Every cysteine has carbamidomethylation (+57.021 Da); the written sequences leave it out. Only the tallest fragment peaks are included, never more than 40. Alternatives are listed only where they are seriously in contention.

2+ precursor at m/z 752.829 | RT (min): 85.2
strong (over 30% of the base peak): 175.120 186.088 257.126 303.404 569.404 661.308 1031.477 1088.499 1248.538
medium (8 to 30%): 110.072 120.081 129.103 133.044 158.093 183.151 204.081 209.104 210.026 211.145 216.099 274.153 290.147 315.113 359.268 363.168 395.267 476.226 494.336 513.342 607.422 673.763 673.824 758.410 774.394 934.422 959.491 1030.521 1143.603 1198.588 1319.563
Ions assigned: y1+ +R 175.12, y2+ +D 290.15, y3+ +W 476.23, y5+ +GQ 661.31, y6+ +I 774.39, y7+ +C 934.42, y8+ +P 1031.48, y9+ +G 1088.50, y10+ +C 1248.54, y11+ +A 1319.56, b2+ +AN 186.09, b3+ +A 257.13, a2+ 158.09, internal-CGP 315.11, C(cam) immonium 133.04
Ranked matches:
- ANACGPCIGQWDR: 99%
Intensity explained: 55%; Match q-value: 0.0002; Neutral mass: 1503.643 Da; Specificity: one end was not made by the enzyme

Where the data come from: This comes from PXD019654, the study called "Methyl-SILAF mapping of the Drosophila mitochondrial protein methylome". Origin (species): Drosophila melanogaster. The peptides come from proteins digested with trypsin. Fragmented by HCD.